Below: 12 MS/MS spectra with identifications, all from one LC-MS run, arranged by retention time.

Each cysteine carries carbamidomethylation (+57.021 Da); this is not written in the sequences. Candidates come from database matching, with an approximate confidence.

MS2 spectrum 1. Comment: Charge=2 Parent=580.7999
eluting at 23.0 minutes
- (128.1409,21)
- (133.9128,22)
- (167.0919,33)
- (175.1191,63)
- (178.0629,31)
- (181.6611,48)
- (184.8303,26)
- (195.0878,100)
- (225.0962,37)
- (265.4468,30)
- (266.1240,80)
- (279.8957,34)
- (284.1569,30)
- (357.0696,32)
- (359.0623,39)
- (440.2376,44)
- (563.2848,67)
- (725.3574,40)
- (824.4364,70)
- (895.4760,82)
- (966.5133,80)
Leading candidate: GHAAVAVDAGHR 0.99
Elemental formula: C48H77N19O15; Theoretical neutral mass: 1159.5847 Da; Measured neutral mass: 1159.585 Da
Fragment assignments:
167.0919 a2
175.1191 y1
195.0878 b2
266.1240 b3
440.2376 y4
824.4364 y8
895.4760 y9
966.5133 y10

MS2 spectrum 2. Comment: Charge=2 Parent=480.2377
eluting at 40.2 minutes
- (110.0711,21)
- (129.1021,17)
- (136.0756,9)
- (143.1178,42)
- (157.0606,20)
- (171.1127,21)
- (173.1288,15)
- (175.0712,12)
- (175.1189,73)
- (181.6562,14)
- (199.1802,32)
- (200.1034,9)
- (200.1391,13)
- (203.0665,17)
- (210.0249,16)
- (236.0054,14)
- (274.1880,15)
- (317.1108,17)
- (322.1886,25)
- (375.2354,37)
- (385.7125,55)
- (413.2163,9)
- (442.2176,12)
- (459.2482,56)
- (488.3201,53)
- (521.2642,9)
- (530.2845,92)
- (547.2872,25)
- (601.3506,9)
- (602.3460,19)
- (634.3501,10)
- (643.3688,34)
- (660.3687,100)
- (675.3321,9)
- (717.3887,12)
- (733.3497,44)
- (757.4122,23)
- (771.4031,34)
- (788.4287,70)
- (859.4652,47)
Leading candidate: SDNLAHFR 0.99
Elemental formula: C41H62N14O13; Theoretical neutral mass: 958.4621 Da; Measured neutral mass: 958.461 Da
Fragment assignments:
110.0711 immonium H
175.0712 a2
175.1189 y1
203.0665 b2
317.1108 b3
322.1886 y2
442.2176 y3-NH3
459.2482 y3
530.2845 y4
643.3688 y5
757.4122 y6
Likely co-fragmented peptide: VAQGDLTVR (2+), giving b2 171.1127, y2 274.1880, y3 375.2354, y4 488.3201, y6 660.3687, y7 788.4287, y8 859.4652

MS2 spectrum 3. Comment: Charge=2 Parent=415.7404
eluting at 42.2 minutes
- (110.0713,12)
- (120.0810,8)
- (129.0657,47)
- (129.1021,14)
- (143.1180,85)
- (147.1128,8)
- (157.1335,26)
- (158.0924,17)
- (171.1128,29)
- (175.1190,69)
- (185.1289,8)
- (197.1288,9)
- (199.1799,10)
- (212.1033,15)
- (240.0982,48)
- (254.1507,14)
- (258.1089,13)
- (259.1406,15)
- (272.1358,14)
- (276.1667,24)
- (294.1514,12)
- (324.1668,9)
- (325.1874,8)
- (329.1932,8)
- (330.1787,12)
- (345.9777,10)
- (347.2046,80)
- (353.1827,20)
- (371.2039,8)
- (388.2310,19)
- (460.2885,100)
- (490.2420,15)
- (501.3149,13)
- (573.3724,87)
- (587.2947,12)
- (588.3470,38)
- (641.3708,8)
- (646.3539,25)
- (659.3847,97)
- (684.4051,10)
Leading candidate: EQLLATR 0.99
Elemental formula: C35H63N11O12; Theoretical neutral mass: 829.4658 Da; Measured neutral mass: 829.466 Da
Fragment assignments:
157.1335 int. LA-CO
158.0924 y1-NH3
175.1190 y1
185.1289 int. LA
240.0982 b2-H2O
258.1089 b2
259.1406 y2-NH3
276.1667 y2
329.1932 y3-H2O
330.1787 y3-NH3
347.2046 y3
353.1827 b3-H2O
460.2885 y4
573.3724 y5
684.4051 y6-NH3
Likely co-fragmented peptide: AVASLVNR (2+), giving b2 171.1128, y3 388.2310, y4 501.3149, y5 588.3470, y6 659.3847

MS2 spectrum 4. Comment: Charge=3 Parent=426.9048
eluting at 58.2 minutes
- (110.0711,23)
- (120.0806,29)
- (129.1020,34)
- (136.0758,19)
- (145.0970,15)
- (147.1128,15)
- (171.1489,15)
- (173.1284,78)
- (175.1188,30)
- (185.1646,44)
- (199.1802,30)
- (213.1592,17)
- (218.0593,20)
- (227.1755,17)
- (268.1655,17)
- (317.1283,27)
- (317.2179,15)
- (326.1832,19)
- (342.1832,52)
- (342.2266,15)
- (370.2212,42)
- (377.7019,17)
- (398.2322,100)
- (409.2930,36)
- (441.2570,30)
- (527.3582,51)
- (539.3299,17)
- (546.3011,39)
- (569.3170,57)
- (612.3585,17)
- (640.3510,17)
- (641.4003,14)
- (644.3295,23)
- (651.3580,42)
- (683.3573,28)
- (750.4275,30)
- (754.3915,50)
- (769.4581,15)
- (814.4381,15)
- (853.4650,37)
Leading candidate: CGVVLVGPHGVGK 0.90
Elemental formula: C56H95N17O15S; Theoretical neutral mass: 1277.6914 Da; Measured neutral mass: 1277.693 Da
Fragment assignments:
110.0711 immonium H
129.1020 y1-H2O
147.1128 y1
218.0593 b2
317.1283 b3
326.1832 y7++
651.3580 y7
750.4275 y8
Likely co-fragmented peptide: TVLIVAHGNSLR (3+), giving y1 175.1188, y5 546.3011, y6 683.3573, y7 754.3915, y8 853.4650

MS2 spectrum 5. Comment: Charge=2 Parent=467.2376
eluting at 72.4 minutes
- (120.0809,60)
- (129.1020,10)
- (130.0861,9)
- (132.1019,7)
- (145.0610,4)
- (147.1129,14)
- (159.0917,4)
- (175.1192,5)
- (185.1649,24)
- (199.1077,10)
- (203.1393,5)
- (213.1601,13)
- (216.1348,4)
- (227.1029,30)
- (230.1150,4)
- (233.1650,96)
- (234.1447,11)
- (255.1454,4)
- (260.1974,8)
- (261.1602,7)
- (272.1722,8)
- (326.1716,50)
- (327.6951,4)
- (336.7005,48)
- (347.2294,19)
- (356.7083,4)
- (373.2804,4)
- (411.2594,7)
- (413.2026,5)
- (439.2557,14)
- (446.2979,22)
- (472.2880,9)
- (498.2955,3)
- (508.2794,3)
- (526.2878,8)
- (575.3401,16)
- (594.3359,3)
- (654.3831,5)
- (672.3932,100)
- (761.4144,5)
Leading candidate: DGSDWIIK 0.90
Elemental formula: C42H64N10O14; Theoretical neutral mass: 932.4603 Da; Measured neutral mass: 932.461 Da
Fragment assignments:
129.1020 y1-H2O
130.0861 y1-NH3
145.0610 a2
147.1129 y1
159.0917 immonium W
260.1974 y2
373.2804 y3
761.4144 y6
Likely co-fragmented peptide: FIPEVLSK (2+), giving y2 234.1447, b2 261.1602, y3 347.2294, y4 446.2979, y5 575.3401, y6 672.3932

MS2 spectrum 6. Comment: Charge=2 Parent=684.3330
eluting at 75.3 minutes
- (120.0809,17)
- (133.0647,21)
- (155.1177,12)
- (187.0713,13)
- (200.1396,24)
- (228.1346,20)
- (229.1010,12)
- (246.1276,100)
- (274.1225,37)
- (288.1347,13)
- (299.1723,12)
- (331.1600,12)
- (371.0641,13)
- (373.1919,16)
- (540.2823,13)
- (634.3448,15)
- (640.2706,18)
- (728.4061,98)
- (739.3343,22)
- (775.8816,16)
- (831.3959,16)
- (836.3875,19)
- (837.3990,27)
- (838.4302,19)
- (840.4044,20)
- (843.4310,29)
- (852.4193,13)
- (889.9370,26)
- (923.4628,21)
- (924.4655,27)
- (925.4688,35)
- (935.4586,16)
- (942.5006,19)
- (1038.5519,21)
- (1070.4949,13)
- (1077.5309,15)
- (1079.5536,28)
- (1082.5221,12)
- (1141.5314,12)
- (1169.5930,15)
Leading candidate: EGVFVDFNQNAK 0.90
Elemental formula: C61H90N16O20; Theoretical neutral mass: 1366.6517 Da; Measured neutral mass: 1366.651 Da
Fragment assignments:
120.0809 immonium F
187.0713 b2
200.1396 y2-H2O
836.3875 y7
935.4586 y8
1082.5221 y9
Likely co-fragmented peptide: NLAM(ox)ALVGDHPGAS (2+), giving b2 228.1346, b3 299.1723, y4 331.1600, y7 640.2706, y8 739.3343, y9 852.4193, y10 923.4628, y11 1070.4949, y12 1141.5314

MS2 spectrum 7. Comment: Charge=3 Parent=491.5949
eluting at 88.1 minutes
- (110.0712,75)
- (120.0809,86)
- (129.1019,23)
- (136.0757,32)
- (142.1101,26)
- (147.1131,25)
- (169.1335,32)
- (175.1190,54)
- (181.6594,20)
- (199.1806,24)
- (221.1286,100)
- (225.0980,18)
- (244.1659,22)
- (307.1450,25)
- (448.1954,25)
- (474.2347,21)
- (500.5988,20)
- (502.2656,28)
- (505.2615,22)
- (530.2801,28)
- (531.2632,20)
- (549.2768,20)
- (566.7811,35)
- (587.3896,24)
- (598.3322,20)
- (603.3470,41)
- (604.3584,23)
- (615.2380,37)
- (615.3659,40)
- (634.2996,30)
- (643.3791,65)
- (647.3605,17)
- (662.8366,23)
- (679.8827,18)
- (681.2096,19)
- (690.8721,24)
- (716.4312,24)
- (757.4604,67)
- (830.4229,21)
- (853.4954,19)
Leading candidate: RLEMLPVECVAR 0.90
Elemental formula: C62H109N19O18S2; Theoretical neutral mass: 1471.7639 Da; Measured neutral mass: 1471.763 Da
Fragment assignments:
175.1190 y1
505.2615 y4
530.2801 b4
634.2996 y5
830.4229 y7

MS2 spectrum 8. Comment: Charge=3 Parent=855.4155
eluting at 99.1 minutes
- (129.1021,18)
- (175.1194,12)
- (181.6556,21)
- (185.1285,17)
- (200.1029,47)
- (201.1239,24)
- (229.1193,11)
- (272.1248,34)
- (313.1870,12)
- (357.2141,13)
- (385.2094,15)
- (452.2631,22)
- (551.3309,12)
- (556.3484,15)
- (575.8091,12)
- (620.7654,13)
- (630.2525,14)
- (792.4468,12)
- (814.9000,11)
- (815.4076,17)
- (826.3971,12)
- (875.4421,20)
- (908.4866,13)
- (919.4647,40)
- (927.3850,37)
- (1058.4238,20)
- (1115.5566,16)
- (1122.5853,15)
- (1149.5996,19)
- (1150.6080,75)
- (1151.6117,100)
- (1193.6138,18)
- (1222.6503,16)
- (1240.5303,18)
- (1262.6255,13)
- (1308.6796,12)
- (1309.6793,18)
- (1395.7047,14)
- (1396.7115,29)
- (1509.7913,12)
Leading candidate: RNDDEPAEMLSIADVEIDVPAHK 0.90
Elemental formula: C108H174N30O40S; Theoretical neutral mass: 2563.2224 Da; Measured neutral mass: 2563.225 Da
Fragment assignments:
129.1021 y1-H2O
452.2631 y4
551.3309 y5
620.7654 b11-H2O++
630.2525 b5
875.4421 y16-NH3++
908.4866 y8
919.4647 y17++
927.3850 b8
1058.4238 b9
1122.5853 y10
1193.6138 y11
1240.5303 b11-H2O

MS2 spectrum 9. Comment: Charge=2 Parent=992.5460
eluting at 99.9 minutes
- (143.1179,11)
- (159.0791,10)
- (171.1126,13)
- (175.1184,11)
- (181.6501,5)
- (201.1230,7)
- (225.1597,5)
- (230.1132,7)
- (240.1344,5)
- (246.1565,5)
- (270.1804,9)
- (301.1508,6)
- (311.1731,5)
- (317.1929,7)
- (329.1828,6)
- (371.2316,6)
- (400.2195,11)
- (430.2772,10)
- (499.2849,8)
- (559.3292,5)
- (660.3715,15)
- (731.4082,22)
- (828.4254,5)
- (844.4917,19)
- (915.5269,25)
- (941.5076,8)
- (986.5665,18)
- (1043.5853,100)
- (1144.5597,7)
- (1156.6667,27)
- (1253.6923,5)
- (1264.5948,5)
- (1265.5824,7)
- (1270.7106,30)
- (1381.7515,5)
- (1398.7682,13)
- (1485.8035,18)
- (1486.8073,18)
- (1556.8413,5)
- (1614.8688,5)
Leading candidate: AVVTGASQNIGAALATELAAR 0.99
Elemental formula: C84H146N26O29; Theoretical neutral mass: 1983.0749 Da; Measured neutral mass: 1983.077 Da
Fragment assignments:
143.1179 a2
171.1126 b2
175.1184 y1
201.1230 int. VT
230.1132 int. TGA
246.1565 y2
270.1804 b3
317.1929 y3
329.1828 int. VTGA
371.2316 b4
430.2772 y4
499.2849 b6
559.3292 y5
660.3715 y6
731.4082 y7
828.4254 b9
844.4917 y8
915.5269 y9
941.5076 b10
986.5665 y10
1043.5853 y11
1156.6667 y12
1253.6923 b14
1270.7106 y13
1381.7515 y14-NH3
1398.7682 y14
1485.8035 y15
1486.8073 y15 13C
1556.8413 y16

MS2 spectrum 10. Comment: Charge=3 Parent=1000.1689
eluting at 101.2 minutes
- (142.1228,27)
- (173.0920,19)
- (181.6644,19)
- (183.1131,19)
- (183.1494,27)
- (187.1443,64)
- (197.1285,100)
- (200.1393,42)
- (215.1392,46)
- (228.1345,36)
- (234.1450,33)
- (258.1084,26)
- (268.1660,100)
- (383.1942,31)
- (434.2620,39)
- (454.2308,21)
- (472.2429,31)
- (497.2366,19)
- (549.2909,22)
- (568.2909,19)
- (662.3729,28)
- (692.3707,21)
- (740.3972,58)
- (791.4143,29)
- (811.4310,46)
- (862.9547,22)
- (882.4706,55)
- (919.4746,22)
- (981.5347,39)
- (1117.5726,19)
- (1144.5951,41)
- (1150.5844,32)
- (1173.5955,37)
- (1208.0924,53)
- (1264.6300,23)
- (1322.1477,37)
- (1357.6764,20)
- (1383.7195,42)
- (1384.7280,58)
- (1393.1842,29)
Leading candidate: LTAADIDYVEAHGTGTPLGDPIELDSLSK 0.90
Elemental formula: C131H208N32O48; Theoretical neutral mass: 2997.4819 Da; Measured neutral mass: 2997.485 Da
Fragment assignments:
173.0920 int. TA
187.1443 a2
197.1285 b2-H2O
215.1392 b2
234.1450 y2
258.1084 int. AAD
268.1660 b3-H2O
383.1942 int. PLGD
434.2620 y4
454.2308 b5-H2O
472.2429 b5
549.2909 y5
662.3729 y6
692.3707 y13++
791.4143 y7
1173.5955 y11
1383.7195 y13
1384.7280 y13 13C

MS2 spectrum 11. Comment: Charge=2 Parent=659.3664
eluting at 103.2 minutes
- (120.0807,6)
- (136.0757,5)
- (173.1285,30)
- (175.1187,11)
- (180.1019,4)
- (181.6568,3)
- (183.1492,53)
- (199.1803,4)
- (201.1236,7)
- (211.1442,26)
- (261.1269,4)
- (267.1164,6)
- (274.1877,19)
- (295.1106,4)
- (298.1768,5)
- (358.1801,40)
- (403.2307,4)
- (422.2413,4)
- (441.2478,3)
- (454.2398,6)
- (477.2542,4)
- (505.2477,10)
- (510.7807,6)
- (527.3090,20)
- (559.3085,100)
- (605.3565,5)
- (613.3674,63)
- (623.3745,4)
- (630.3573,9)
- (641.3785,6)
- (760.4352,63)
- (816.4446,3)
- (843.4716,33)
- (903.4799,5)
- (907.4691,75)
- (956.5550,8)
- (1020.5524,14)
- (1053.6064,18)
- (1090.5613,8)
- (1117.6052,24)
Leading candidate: SLPIM(ox)FPIEVR 0.99
Elemental formula: C61H100N14O16S; Theoretical neutral mass: 1316.7162 Da; Measured neutral mass: 1316.718 Da
Fragment assignments:
120.0807 immonium F
173.1285 a2
175.1187 y1
183.1492 int. LP-CO
201.1236 b2
211.1442 int. LP
261.1269 int. IM(ox)
267.1164 int. M(ox)F-CO
274.1877 y2
295.1106 int. M(ox)F
298.1768 b3
358.1801 int. PIM(ox)
403.2307 y3
422.2413 y7-CH4SO++
454.2398 y7++
505.2477 int. PIM(ox)F
510.7807 y8++
527.3090 y9-CH4SO++
559.3085 y9++
613.3674 y5
760.4352 y6
843.4716 y7-CH4SO
907.4691 y7
956.5550 y8-CH4SO
1020.5524 y8
1053.6064 y9-CH4SO
1117.6052 y9

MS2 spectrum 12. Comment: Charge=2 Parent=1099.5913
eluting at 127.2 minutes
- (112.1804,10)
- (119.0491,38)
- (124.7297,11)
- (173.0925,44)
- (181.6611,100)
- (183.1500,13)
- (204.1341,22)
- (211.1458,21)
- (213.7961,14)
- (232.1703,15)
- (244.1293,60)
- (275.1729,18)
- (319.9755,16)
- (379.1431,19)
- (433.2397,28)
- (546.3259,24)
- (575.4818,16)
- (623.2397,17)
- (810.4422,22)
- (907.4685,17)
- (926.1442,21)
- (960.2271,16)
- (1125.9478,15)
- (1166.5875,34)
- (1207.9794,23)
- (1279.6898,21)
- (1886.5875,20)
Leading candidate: TAAITGAYVALADAVTYLSAAGK 0.90
Elemental formula: C99H160N24O32; Theoretical neutral mass: 2197.1630 Da; Measured neutral mass: 2197.168 Da
Fragment assignments:
173.0925 b2
204.1341 y2
244.1293 b3
275.1729 y3
433.2397 y5
546.3259 y6
810.4422 y8
1279.6898 y13

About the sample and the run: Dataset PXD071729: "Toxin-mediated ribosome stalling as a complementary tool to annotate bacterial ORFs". Derived from Mycobacterium tuberculosis H37Rv. Proteolysis was carried out with trypsin. The mass spectrometer was Orbitrap Eclipse.